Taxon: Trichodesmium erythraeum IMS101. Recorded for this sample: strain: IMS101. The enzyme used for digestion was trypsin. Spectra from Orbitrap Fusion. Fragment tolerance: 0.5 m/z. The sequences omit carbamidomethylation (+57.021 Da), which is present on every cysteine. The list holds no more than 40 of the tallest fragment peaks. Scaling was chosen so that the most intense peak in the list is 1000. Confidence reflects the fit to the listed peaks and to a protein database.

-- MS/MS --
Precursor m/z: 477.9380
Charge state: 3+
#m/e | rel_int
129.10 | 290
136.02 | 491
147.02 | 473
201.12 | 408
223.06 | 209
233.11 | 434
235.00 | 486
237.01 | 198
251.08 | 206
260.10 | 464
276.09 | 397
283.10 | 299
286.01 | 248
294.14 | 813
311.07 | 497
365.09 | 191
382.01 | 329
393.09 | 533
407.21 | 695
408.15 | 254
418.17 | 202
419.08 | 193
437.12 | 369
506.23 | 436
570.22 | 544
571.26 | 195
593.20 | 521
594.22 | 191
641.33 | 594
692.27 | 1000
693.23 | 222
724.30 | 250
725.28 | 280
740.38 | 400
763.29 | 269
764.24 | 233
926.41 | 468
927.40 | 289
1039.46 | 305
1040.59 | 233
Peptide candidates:
#1 VGVHIADVAYFIK | secure
Molecular formula: C69H106N16O17 | Precursor error: -0.0 ppm | Intensity explained: 53% | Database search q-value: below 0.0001 | Protein match: RNAse R (Tery_1511, Q115M8) | Position in protein: 285-297 | Species: Trichodesmium erythraeum | Observed mass: 1430.792 Da | Order not fixed by the main ion series: V1-H4, A6-D7
Explained peaks:
147.02,y1
260.10,y2
407.21,y3
570.22,y4
641.33,y5
740.38,y6
926.41,y8
1039.46,y9
506.23,b5
692.27,b7
365.09,a4
129.10,a2 or y1-H2O
393.09,b4 or y10(3+)
136.02,immonium Y
408.15,y3 M+1
571.26,y4 M+1
693.23,b7 M+1
927.40,y8 M+1
1040.59,y9 M+1